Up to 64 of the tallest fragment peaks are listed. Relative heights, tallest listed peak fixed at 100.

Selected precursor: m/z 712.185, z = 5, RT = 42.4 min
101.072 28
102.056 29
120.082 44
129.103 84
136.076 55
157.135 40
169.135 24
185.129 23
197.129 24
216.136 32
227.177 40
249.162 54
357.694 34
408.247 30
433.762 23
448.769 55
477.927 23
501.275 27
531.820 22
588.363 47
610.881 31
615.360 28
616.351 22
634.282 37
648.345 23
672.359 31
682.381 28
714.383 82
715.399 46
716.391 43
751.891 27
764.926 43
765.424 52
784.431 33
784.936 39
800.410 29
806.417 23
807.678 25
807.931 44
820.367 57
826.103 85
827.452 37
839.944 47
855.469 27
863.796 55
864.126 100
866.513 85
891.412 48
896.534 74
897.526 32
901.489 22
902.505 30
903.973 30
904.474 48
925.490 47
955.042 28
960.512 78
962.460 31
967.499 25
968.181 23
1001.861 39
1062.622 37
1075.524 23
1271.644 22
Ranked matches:
#1 IAQQITEAILDEYYDRWIDKPVPALGGKTPR (90%)
Elemental formula: C162H254N42O48; Theoretical neutral mass: 3555.8726 Da; Matched intensity: 29%; Bonds covered: 10 of 30; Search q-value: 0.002; Source protein: Uncharacterized protein (SAMN02745219_01418, A0A1M6FAE5); Position in protein: 270-300; Neutral mass: 3555.889 Da; Residues whose order the peaks leave open: I1-A2, Q3-I5, D11-D19, K20-V22, P23-L25, G26-R31
Peak annotations: 615.360 is y_6, 896.534 is y_9, 448.769 is y_9(2+), 610.881 is y_12(2+), 826.103 is y_21(3+), 863.796 is y_22(3+), 901.489 is y_23(3+), 968.181 is y_25(3+), 1001.861 is y_26(3+), 185.129 is b_2, 784.431 is b_7, 855.469 is b_8, 157.135 is a_2, 101.072 is imm(Q), 102.056 is imm(E), 136.076 is imm(Y), 864.126 is y_22(3+)+i

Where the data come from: The sample analysed here came from Desulfofundulus sp. TPOSR. Experimental condition: strain: TPOSR (DSM 110707); genome: GCF_011393055.1; material: cells; treatment: lactate (20 mM) as electron donor; time: mid-exponential phase. Proteolysis: trypsin. Precursors were fragmented using HCD; instrument: Orbitrap Exploris 480.